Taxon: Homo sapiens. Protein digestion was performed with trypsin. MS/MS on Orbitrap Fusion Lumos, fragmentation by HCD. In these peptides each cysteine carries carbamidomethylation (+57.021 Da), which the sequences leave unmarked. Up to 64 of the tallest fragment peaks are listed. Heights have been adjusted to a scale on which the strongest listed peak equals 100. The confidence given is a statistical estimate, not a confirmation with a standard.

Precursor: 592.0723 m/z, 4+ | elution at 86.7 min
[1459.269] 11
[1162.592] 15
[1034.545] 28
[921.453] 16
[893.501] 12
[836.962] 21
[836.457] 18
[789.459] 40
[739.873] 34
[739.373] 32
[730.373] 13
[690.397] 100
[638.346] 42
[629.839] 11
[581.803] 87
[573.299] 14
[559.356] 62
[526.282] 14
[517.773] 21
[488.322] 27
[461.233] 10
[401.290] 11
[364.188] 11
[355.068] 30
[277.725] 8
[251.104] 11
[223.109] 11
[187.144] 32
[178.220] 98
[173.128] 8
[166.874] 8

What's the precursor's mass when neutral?
By the relation M = (m/z − 1.00728) × 4, M is 2364.260 Da.

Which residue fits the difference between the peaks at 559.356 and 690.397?
Difference 131.041, in line with methionine (M) (residue mass 131.040).

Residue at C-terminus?
That is arginine (R).

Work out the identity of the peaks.
401.290 y3
488.322 y4
559.356 y5
690.397 y6
789.459 y7
921.453 b7
461.233 b7++
1034.545 b8
517.773 b8++
1162.592 b9
581.803 b9++
638.346 b10++
739.373 b12++
526.282 b13+++
573.299 b9-NH3++
629.839 b10-NH3++
730.373 b12-H2O++
739.873 b12++ iso1

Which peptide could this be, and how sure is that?
* K(+114.04)VQHQDALQISDVVMASLLR [99%]

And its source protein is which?
Importin subunit beta-1 (KPNB1, Q14974), residues 594 to 613.